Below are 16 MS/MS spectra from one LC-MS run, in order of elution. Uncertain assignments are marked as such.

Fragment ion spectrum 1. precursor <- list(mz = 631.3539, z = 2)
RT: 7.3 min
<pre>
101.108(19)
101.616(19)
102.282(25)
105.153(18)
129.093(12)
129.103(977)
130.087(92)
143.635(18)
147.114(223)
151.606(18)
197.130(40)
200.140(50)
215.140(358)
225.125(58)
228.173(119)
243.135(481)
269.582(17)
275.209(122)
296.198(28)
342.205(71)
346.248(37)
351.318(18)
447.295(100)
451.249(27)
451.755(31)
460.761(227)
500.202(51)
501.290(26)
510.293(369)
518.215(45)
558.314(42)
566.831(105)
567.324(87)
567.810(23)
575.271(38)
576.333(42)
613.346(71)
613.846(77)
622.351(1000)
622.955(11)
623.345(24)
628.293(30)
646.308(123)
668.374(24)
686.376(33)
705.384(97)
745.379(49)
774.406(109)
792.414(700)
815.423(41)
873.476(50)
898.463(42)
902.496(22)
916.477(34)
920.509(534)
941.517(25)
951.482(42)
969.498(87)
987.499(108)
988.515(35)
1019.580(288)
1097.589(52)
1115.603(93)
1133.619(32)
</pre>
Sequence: ELVKSEETAKK
Confidence: 99%
Chemical formula: C54H96N14O20; Precursor mass error: +0.6 ppm; Bond coverage: 10 of 10; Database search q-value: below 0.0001; Neutral mass: 1260.693 Da; Residues whose order the peaks leave open: none
Peak identities: 101.108 = imm K | 129.103 = y_1-H2O+ | 130.087 = y_1-NH3+ | 147.114 = y_1+ | 200.140 = AK internal | 215.140 = a_2+ | 225.125 = b_2-H2O+ | 228.173 = VK internal | 243.135 = b_2+ | 275.209 = y_2+ | 342.205 = b_3+ | 346.248 = y_3+ | 447.295 = y_4+ | 451.755 = y_8-H2O++ | 460.761 = y_8++ | 501.290 = y_9-H2O++ | 510.293 = y_9++ | 566.831 = y_10++ | 576.333 = y_5+ | 622.351 = prec-H2O++ | 686.376 = b_6+ | 705.384 = y_6+ | 774.406 = y_7-H2O+ | 792.414 = y_7+ | 815.423 = b_7+ | 898.463 = b_8-H2O+ | 902.496 = y_8-H2O+ | 920.509 = y_8+ | 969.498 = b_9-H2O+ | 987.499 = b_9+ | 1019.580 = y_9+ | 1097.589 = b_10-H2O+ | 1115.603 = b_10+

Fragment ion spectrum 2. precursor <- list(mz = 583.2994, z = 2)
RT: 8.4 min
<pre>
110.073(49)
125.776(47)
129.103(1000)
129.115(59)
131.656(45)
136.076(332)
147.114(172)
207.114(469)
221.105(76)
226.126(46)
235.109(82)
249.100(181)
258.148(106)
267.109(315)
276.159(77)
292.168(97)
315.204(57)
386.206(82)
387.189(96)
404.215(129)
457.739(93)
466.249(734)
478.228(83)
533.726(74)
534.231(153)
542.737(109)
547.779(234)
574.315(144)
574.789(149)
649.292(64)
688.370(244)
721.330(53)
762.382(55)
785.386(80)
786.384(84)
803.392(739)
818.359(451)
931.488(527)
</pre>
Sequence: AYKDNGIQEK
Confidence: 99%
Chemical formula: C50H80N14O18; Precursor mass error: +5.8 ppm; Bond coverage: 9 of 9; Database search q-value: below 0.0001; Neutral mass: 1164.584 Da; Residues whose order the peaks leave open: none
Peak identities: 129.103 = y_1-H2O+ | 136.076 = imm Y | 147.114 = y_1+ | 207.114 = a_2+ | 235.109 = b_2+ | 258.148 = y_2-H2O+ | 276.159 = y_2+ | 292.168 = YK internal | 386.206 = y_3-H2O+ | 387.189 = y_3-NH3+ | 404.215 = y_3+ | 457.739 = y_8-NH3++ | 466.249 = y_8++ | 478.228 = b_4+ | 547.779 = y_9++ | 574.315 = y_5+ | 574.789 = prec-NH3++ | 649.292 = b_6+ | 688.370 = y_6+ | 762.382 = b_7+ | 785.386 = y_7-H2O+ | 803.392 = y_7+ | 931.488 = y_8+

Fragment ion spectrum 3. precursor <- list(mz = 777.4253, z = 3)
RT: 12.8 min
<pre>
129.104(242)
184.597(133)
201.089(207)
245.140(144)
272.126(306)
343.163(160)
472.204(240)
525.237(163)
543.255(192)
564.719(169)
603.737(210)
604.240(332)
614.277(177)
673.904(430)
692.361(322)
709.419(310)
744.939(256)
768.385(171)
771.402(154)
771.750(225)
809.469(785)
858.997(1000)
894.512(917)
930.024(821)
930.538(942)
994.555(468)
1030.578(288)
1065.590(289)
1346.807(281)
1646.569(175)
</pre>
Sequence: EAAAEAAVEAAPADKPARPAKPAK
Confidence: 90%
Chemical formula: C101H168N30O33; Precursor mass error: +6.5 ppm; Bond coverage: 10 of 23; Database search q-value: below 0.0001; Neutral mass: 2329.254 Da; Residues whose order the peaks leave open: E1-A2, P12-K24
Peak identities: 129.104 = y_1-H2O+ | 201.089 = b_2+ | 272.126 = b_3+ | 343.163 = b_4+ | 472.204 = b_5+ | 525.237 = b_6-H2O+ | 614.277 = b_7+ | 673.904 = y_13++ | 709.419 = y_14++ | 744.939 = y_15++ | 771.750 = prec-NH3+++ | 809.469 = y_16++ | 858.997 = y_17++ | 894.512 = y_18++ | 930.024 = y_19++ | 994.555 = y_20++ | 1065.590 = y_22++ | 1346.807 = y_13+

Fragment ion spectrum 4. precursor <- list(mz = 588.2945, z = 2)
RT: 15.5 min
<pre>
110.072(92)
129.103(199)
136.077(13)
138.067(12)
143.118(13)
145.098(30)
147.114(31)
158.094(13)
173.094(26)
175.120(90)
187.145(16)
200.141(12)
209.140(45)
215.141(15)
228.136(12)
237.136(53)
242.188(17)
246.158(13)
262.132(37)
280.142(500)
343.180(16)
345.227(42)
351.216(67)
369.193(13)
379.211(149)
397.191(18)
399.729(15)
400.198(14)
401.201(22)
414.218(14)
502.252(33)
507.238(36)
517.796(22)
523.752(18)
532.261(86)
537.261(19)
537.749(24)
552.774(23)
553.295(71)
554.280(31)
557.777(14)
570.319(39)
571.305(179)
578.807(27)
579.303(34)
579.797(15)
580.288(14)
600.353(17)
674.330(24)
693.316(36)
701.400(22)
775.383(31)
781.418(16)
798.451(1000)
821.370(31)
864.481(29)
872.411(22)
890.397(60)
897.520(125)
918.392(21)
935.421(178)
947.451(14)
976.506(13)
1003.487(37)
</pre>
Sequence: ATLDTHQFDK
Confidence: 90%
Chemical formula: C51H78N14O18; Precursor mass error: +10.7 ppm; Bond coverage: 7 of 9; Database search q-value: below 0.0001; Neutral mass: 1174.574 Da; Residues whose order the peaks leave open: Q7-D9
Peak identities: 110.072 = imm H | 129.103 = y_1-H2O+ | 145.098 = a_2+ | 147.114 = y_1+ | 173.094 = b_2+ | 401.201 = b_4+ | 502.252 = b_5+ | 537.261 = y_4+ | 552.774 = y_9++ | 674.330 = y_5+ | 775.383 = y_6+ | 872.411 = y_7-H2O+ | 890.397 = y_7+ | 1003.487 = y_8+
Probable second peptide in the scan: AAHVPLAGDAVR, 2+, precursor 588.83. Ions: 175.120 = y_1+ | 280.142 = b_3+ | 345.227 = y_3+ | 379.211 = b_4+ | 701.400 = y_7+ | 798.451 = y_8+ | 897.520 = y_9+

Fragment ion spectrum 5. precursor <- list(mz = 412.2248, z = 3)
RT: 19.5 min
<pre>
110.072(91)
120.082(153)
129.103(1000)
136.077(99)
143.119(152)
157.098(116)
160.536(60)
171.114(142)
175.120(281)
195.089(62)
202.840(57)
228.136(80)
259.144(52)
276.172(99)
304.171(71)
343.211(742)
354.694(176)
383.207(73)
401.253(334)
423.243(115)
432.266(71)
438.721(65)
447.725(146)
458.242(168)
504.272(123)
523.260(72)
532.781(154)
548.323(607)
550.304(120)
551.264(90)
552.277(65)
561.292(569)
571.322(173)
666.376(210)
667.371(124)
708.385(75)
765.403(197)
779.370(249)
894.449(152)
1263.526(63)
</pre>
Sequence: LGGLEGHLDPAR
Confidence: 99%
Chemical formula: C53H87N17O17; Precursor mass error: +4.8 ppm; Bond coverage: 10 of 11; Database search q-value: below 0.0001; Neutral mass: 1233.653 Da; Residues whose order the peaks leave open: P10-A11
Peak identities: 110.072 = imm H | 143.119 = a_2+ | 171.114 = b_2+ | 175.120 = y_1+ | 195.089 = GH internal | 228.136 = b_3+ | 343.211 = y_3+ | 354.694 = y_6++ | 383.207 = y_7++ | 438.721 = y_8-H2O++ | 447.725 = y_8++ | 458.242 = y_4+ | 504.272 = y_9++ | 532.781 = y_10++ | 561.292 = y_11++ | 571.322 = y_5+ | 708.385 = y_6+ | 765.403 = y_7+ | 894.449 = y_8+

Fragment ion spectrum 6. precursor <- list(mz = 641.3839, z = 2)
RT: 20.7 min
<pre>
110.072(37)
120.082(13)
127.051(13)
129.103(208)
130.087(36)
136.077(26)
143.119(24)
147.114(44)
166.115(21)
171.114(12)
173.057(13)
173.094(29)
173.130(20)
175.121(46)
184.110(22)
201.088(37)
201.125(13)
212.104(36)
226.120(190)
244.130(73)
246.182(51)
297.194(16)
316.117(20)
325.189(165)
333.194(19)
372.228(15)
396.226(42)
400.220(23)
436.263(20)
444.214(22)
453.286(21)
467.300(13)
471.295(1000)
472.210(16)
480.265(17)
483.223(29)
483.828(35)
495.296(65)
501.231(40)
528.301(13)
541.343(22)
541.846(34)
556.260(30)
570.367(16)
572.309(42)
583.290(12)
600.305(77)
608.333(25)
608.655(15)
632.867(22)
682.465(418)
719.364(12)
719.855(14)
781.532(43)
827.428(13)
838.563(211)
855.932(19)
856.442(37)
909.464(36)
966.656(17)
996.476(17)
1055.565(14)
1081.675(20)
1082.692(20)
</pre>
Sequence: AEDKGVPVIVVR
Confidence: 99%
Chemical formula: C57H100N16O17; Precursor mass error: +6.2 ppm; Bond coverage: 6 of 11; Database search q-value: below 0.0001; Neutral mass: 1280.753 Da; Residues whose order the peaks leave open: A1-E2, P7-V11
Peak identities: 173.094 = a_2+ | 175.121 = y_1+ | 201.088 = b_2+ | 316.117 = b_3+ | 400.220 = DKGV internal | 444.214 = b_4+ | 483.223 = b_5-H2O+ | 483.828 = y_9++ | 501.231 = b_5+ | 541.343 = y_10++ | 572.309 = a_6+ | 600.305 = b_6+ | 632.867 = prec-NH3++ | 682.465 = y_6+ | 781.532 = y_7+ | 838.563 = y_8+ | 966.656 = y_9+ | 1081.675 = y_10+

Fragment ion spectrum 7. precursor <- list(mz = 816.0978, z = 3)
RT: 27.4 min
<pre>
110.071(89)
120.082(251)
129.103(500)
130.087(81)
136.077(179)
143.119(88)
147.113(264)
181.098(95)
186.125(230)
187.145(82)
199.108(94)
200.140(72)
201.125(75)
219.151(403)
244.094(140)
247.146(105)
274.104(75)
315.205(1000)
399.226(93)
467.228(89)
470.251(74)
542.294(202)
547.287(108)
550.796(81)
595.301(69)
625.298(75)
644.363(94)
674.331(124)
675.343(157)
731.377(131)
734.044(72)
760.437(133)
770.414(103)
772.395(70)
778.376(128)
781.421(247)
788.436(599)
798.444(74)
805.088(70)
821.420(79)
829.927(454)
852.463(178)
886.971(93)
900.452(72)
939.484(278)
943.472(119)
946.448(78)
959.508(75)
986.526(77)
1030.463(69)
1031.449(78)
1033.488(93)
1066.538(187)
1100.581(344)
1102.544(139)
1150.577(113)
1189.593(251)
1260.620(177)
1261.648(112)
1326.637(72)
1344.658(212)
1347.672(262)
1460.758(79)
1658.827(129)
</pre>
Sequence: FVGKDQIPTLSASYSAHLTDPAK
Confidence: 99%
Chemical formula: C110H172N28O35; Precursor mass error: +7.2 ppm; Bond coverage: 15 of 22; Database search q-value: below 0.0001; Neutral mass: 2445.272 Da; Residues whose order the peaks leave open: F1-V2, G3-D5, P8-T9, L18-D20, P21-A22
Peak identities: 110.071 = imm H | 120.082 = imm F | 129.103 = y_1-H2O+ | 130.087 = y_1-NH3+ | 136.077 = imm Y | 147.113 = y_1+ | 181.098 = PT-H2O internal | 186.125 = GK internal | 199.108 = PT internal | 200.140 = y_2-H2O+ | 201.125 = y_2-NH3+ | 219.151 = a_2+ | 244.094 = DQ internal | 247.146 = b_2+ | 315.205 = y_3+ | 399.226 = PTLS internal | 467.228 = HLTD internal | 470.251 = y_9++ | 547.287 = b_5+ | 595.301 = y_11++ | 644.363 = y_6+ | 674.331 = y_13++ | 675.343 = b_6+ | 734.044 = y_21+++ | 760.437 = a_7+ | 770.414 = b_7-H2O+ | 772.395 = y_15-H2O++ | 781.421 = y_7+ | 788.436 = b_7+ | 821.420 = y_16-NH3++ | 829.927 = y_16++ | 852.463 = y_8+ | 939.484 = y_9+ | 986.526 = b_9+ | 1066.538 = b_20++ | 1100.581 = y_21++ | 1102.544 = y_10+ | 1150.577 = b_22++ | 1189.593 = y_11+ | 1260.620 = y_12+ | 1347.672 = y_13+ | 1460.758 = y_14+ | 1658.827 = y_16+

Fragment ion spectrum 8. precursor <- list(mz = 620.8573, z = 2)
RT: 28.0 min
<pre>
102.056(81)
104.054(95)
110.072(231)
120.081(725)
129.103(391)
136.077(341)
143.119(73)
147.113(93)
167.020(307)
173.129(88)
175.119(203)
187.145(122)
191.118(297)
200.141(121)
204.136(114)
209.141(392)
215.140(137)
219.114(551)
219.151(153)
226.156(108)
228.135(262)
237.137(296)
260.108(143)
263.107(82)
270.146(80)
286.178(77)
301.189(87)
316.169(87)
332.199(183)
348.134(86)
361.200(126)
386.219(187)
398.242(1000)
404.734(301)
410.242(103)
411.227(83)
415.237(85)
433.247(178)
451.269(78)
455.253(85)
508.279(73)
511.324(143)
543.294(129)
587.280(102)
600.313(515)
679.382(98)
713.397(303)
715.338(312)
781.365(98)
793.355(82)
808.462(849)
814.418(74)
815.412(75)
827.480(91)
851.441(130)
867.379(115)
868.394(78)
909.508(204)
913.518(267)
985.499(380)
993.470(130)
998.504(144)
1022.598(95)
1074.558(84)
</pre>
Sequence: FALTPAELPPGK
Confidence: 99%
Chemical formula: C59H93N13O16; Precursor mass error: +11.1 ppm; Bond coverage: 8 of 11; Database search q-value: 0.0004; Neutral mass: 1239.700 Da; Residues whose order the peaks leave open: F1-A2, P5-E7
Peak identities: 102.056 = imm E | 120.081 = imm F | 129.103 = y_1-H2O+ | 147.113 = y_1+ | 191.118 = a_2+ | 204.136 = y_2+ | 219.114 = b_2+ | 270.146 = TPA internal | 286.178 = ALT internal | 301.189 = y_3+ | 332.199 = b_3+ | 398.242 = y_4+ | 404.734 = y_8++ | 411.227 = PAEL internal | 415.237 = b_4-H2O+ | 433.247 = b_4+ | 508.279 = PAELP internal | 511.324 = y_5+ | 808.462 = y_8+ | 909.508 = y_9+ | 1022.598 = y_10+

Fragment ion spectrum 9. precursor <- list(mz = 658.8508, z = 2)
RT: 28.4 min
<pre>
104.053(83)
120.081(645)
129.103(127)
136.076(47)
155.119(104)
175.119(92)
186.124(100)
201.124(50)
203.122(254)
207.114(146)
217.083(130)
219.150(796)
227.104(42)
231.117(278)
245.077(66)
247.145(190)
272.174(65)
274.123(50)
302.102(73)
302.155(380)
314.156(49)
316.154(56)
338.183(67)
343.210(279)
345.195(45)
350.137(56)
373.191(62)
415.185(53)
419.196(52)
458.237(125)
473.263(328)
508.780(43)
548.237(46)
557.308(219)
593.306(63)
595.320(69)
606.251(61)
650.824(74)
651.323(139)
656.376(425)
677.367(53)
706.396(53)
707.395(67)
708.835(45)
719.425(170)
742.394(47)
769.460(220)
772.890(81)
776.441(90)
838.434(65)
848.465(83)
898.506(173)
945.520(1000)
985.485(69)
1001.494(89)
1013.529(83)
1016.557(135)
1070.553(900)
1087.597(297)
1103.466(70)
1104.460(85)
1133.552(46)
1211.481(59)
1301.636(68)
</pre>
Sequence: FVGDEIVVDAPR
Confidence: 99%
Chemical formula: C59H93N15O19; Precursor mass error: +7.5 ppm; Bond coverage: 10 of 11; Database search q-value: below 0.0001; Neutral mass: 1315.687 Da; Residues whose order the peaks leave open: F1-V2
Peak identities: 120.081 = imm F | 175.119 = y_1+ | 217.083 = DE-CO internal | 219.150 = a_2+ | 245.077 = DE internal | 247.145 = b_2+ | 272.174 = y_2+ | 302.102 = GDE internal | 343.210 = y_3+ | 415.185 = GDEI internal | 419.196 = b_4+ | 458.237 = y_4+ | 548.237 = b_5+ | 557.308 = y_5+ | 656.376 = y_6+ | 769.460 = y_7+ | 898.506 = y_8+ | 1013.529 = y_9+ | 1070.553 = y_10+

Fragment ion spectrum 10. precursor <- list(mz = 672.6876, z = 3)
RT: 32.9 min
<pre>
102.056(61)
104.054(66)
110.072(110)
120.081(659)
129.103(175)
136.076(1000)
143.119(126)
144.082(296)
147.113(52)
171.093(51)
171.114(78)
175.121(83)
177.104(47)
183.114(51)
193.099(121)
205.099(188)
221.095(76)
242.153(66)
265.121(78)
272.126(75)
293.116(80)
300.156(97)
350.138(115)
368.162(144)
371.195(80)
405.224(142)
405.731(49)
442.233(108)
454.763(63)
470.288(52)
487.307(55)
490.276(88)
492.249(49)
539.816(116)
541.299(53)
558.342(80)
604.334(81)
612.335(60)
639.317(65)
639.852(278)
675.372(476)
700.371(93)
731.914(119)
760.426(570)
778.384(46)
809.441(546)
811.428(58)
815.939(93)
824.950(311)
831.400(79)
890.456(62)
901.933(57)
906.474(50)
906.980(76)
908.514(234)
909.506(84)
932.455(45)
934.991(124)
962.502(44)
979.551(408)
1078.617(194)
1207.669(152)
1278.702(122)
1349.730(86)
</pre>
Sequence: FGYEGLAAEVAVHNAQLAR
Confidence: 99%
Chemical formula: C90H138N26O27; Precursor mass error: +9.2 ppm; Bond coverage: 15 of 18; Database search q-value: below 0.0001; Neutral mass: 2015.041 Da; Residues whose order the peaks leave open: H13-N14, Q16-A18
Peak identities: 102.056 = imm E | 110.072 = imm H | 120.081 = imm F | 136.076 = imm Y | 143.119 = GL-CO internal | 171.114 = GL internal | 175.121 = y_1+ | 177.104 = a_2+ | 193.099 = GY-CO internal | 205.099 = b_2+ | 221.095 = GY internal | 242.153 = QL internal | 265.121 = YE-CO internal | 272.126 = AAE internal | 293.116 = YE internal | 300.156 = EGL internal | 350.138 = GYE internal | 368.162 = b_3+ | 371.195 = EGLA internal | 405.224 = y_7++ | 454.763 = y_8++ | 487.307 = y_4+ | 490.276 = y_9++ | 539.816 = y_10++ | 558.342 = y_5+ | 604.334 = y_11++ | 639.852 = y_12++ | 675.372 = y_13++ | 731.914 = y_14++ | 760.426 = y_15++ | 809.441 = y_7+ | 815.939 = y_16-H2O++ | 824.950 = y_16++ | 906.474 = y_17++ | 906.980 = y_17++ 13C | 908.514 = y_8+ | 934.991 = y_18++ | 979.551 = y_9+ | 1078.617 = y_10+ | 1207.669 = y_11+ | 1278.702 = y_12+ | 1349.730 = y_13+

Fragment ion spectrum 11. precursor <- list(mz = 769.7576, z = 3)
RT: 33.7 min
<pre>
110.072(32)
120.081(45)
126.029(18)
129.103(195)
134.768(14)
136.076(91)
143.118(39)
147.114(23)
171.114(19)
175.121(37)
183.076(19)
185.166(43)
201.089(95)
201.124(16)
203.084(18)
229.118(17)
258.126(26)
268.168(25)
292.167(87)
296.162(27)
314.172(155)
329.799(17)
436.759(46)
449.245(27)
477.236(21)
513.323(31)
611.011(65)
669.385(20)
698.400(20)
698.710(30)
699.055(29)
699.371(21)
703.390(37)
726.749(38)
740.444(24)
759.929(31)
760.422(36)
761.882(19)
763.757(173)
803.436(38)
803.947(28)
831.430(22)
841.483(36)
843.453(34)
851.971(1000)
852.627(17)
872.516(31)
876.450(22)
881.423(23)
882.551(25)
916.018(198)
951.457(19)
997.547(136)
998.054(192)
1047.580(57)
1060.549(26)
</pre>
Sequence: EALYKPSATVLFDSVAAGVGRR
Confidence: 90%
Chemical formula: C103H167N29O31; Precursor mass error: +5.5 ppm; Bond coverage: 8 of 21; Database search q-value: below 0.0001; Neutral mass: 2306.251 Da; Residues whose order the peaks leave open: E1-A2, A8-D13, S14-R21
Peak identities: 120.081 = imm F | 136.076 = imm Y | 143.118 = VA-CO internal | 171.114 = VA internal | 175.121 = y_1+ | 183.076 = b_2-H2O+ | 201.089 = b_2+ | 201.124 = TV internal | 292.167 = YK internal | 296.162 = b_3-H2O+ | 314.172 = b_3+ | 436.759 = y_9++ | 449.245 = a_4+ | 477.236 = b_4+ | 669.385 = y_7-NH3+ | 759.929 = y_15++ | 763.757 = prec-H2O+++ | 803.436 = y_16++ | 843.453 = y_17-NH3++ | 851.971 = y_17++ | 872.516 = y_9+ | 916.018 = y_18++ | 997.547 = y_19++ | 998.054 = y_19++ 13C

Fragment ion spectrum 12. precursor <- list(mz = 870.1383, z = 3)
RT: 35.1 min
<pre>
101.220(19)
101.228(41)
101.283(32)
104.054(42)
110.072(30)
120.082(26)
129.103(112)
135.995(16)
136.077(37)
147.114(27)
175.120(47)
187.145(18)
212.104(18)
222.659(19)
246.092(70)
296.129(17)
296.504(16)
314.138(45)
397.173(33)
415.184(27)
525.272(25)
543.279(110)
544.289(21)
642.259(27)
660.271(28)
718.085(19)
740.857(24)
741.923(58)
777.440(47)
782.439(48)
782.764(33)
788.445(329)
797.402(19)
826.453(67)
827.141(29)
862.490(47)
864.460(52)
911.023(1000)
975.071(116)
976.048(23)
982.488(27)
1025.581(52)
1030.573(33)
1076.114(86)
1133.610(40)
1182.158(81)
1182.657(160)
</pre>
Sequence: MNPDTTKPAVAPGSLEEALLEIRR
Confidence: 90%
Chemical formula: C112H190N32O37S; Precursor mass error: +9.2 ppm; Bond coverage: 10 of 23; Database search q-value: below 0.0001; Neutral mass: 2607.393 Da; Residues whose order the peaks leave open: P3-D4, A9-V10, P12-E21, I22-R23
Peak identities: 104.054 = imm M | 175.120 = y_1+ | 212.104 = NP internal | 222.659 = y_3++ | 246.092 = b_2+ | 314.138 = PDT internal | 415.184 = PDTT internal | 543.279 = PDTTK internal | 642.259 = b_6-H2O+ | 660.271 = b_6+ | 741.923 = y_13++ | 777.440 = y_14++ | 788.445 = y_22+++ | 826.453 = y_23+++ | 862.490 = y_16++ | 864.460 = prec-NH3+++ | 911.023 = y_17++ | 975.071 = y_18++ | 1076.114 = y_20++ | 1182.158 = y_22++ | 1182.657 = y_22++ 13C

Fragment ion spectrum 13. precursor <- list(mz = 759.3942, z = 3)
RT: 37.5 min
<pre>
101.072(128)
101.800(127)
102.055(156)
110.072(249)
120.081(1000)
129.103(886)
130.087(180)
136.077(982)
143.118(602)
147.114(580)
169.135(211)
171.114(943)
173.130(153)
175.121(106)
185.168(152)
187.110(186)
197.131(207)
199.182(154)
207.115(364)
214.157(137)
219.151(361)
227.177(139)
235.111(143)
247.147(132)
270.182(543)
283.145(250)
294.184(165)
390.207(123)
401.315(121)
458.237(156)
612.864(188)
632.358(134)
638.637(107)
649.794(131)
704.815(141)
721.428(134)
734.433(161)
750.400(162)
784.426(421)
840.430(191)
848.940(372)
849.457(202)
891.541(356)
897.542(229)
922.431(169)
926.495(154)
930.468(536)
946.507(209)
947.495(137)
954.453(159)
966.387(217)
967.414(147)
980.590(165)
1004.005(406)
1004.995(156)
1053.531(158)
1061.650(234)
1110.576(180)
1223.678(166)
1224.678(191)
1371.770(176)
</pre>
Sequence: VAVFYENNDYGIGLKDAFIK
Confidence: 90%
Chemical formula: C107H158N24O31; Precursor mass error: +3.6 ppm; Bond coverage: 10 of 19; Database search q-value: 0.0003; Neutral mass: 2275.161 Da; Residues whose order the peaks leave open: V1-A2, N7-D9, G11-I12, G13-L14, K15-I19
Peak identities: 102.055 = imm E | 120.081 = imm F | 129.103 = y_1-H2O+ | 130.087 = y_1-NH3+ | 136.077 = imm Y | 143.118 = a_2+ | 147.114 = y_1+ | 171.114 = b_2+ | 219.151 = VF-CO internal | 247.147 = VF internal | 270.182 = b_3+ | 612.864 = y_11++ | 721.428 = y_6+ | 784.426 = y_14++ | 840.430 = y_15-NH3++ | 848.940 = y_15++ | 891.541 = y_8+ | 930.468 = y_16++ | 1004.005 = y_17++ | 1053.531 = y_18++ | 1061.650 = y_10+ | 1224.678 = y_11+

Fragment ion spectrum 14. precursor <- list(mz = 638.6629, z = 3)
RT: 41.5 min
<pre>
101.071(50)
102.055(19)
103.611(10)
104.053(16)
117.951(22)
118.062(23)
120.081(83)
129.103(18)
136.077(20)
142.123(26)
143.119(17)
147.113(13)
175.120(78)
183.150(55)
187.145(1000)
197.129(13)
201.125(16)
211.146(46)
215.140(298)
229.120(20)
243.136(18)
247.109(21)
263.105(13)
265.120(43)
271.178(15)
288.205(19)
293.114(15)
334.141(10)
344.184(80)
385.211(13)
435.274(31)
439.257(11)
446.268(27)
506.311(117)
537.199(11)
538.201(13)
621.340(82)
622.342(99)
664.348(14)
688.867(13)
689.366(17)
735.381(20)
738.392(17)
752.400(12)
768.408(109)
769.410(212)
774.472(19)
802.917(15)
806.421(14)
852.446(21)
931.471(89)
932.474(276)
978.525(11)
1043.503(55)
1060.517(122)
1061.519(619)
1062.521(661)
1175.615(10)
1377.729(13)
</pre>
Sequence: HPTLGSLAAEMAAFDGAVR
Confidence: 75%
Neutral mass: 1912.967 Da
Peak identities: 102.055 = imm E | 104.053 = imm M | 118.062 = b_2++ | 120.081 = imm F | 175.120 = y_1+ | 664.348 = y_6+ | 735.381 = y_7+ | 806.421 = y_8+
Probable second peptide in the scan: TIEYFDAFLR, 2+, precursor 637.83. Ions: 215.140 = b_2+ | 288.205 = y_2+ | 344.184 = b_3+ | 435.274 = y_3+ | 506.311 = y_4+ | 621.340 = y_5+ | 768.408 = y_6+ | 931.471 = y_7+ | 1060.517 = y_8+

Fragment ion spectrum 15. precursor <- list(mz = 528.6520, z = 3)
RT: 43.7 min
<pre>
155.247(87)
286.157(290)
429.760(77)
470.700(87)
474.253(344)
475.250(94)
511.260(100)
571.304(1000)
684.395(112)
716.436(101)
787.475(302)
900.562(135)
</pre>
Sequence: LFKDVIALLPPAMR
Confidence: 90%
Chemical formula: C75H126N18O17S; Precursor mass error: +4.6 ppm; Bond coverage: 5 of 13; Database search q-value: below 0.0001; Neutral mass: 1582.934 Da; Residues whose order the peaks leave open: L1-I6, P11-R14
Peak identities: 286.157 = y_5++ | 474.253 = y_4+ | 571.304 = y_5+ | 684.395 = y_6+ | 716.436 = b_6+ | 787.475 = b_7+ | 900.562 = b_8+

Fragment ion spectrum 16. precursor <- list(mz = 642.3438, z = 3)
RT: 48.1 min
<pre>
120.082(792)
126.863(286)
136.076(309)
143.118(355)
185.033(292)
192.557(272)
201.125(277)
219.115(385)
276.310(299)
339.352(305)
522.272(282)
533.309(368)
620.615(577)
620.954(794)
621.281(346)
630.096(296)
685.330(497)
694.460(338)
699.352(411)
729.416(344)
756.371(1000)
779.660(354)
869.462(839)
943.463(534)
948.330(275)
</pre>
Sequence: QRGEDLPFLLAYFAER
Confidence: 90%
Chemical formula: C89H133N23O25; Precursor mass error: +13.1 ppm; Bond coverage: 6 of 15; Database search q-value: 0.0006; Neutral mass: 1924.010 Da; Residues whose order the peaks leave open: Q1-L6, P7-F8, F13-R16
Peak identities: 120.082 = imm F | 136.076 = imm Y | 219.115 = FA internal | 522.272 = y_4+ | 685.330 = y_5+ | 699.352 = b_6+ | 756.371 = y_6+ | 869.462 = y_7+ | 943.463 = b_8+

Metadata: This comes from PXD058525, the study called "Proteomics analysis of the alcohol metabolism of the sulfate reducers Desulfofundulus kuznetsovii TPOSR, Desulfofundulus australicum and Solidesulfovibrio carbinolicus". Recorded for this sample: material: cells; genotype: wild type; treatment: electron donor: methanol; dose: 20 mM; medium: sulfate basal medium with cobalt and vitamin B12; time: mid-exponential phase. The proteins underwent trypsin digestion. The fragmentation method was HCD, and the measurements were made on Orbitrap Exploris 480.